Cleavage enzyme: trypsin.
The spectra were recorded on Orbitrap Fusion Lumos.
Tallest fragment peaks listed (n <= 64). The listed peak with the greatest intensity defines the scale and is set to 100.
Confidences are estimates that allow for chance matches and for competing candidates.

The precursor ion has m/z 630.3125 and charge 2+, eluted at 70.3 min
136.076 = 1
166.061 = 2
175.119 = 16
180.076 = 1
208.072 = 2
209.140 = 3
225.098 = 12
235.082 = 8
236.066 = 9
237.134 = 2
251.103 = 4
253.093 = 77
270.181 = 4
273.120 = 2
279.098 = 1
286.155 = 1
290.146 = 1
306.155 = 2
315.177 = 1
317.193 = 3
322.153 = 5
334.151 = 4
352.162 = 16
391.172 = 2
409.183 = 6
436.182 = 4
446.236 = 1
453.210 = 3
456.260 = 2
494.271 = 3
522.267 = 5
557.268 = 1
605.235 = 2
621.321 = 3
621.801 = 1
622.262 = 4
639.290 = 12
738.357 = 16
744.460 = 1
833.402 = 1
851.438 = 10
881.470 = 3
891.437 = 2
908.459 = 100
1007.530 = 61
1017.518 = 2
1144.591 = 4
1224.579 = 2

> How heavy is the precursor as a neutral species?
Neutral mass: 1258.610 Da; formula: (m/z − 1.00728) × 2.

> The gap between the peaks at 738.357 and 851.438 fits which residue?
Gap: 113.081 | Match: leucine or isoleucine (L/I) | Residue mass: 113.084

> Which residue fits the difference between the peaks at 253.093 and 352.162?
The step is 99.069; valine (V) has residue mass 99.068 and matches it.

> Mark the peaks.
136.08 immonium Y, 175.12 y1+, 209.14 HV-CO internal, 225.10 a2+, 235.08 b2-H2O+, 237.13 HV internal, 251.10 YD-CO internal, 253.09 b2+, 270.18 VGL internal, 273.12 y2-NH3+, 279.10 YD internal, 286.16 VW internal, 290.15 y2+, 334.15 b3-H2O+, 352.16 b3+, 391.17 b4-H2O+, 409.18 b4+, 436.18 y3-NH3+, 453.21 y3+, 456.26 GLVW internal, 494.27 a5+, 522.27 b5+, 621.80 parent-NH3++, 622.26 y4-NH3+, 639.29 y4+, 738.36 y5+, 851.44 y6+, 891.44 y7-NH3+, 908.46 y7+, 1007.53 y8+, 1144.59 y9+

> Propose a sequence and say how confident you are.
DHVGLVWYDR, 99%

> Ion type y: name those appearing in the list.
y1, y2, y3, y4, y5, y6, y7, y8 and y9.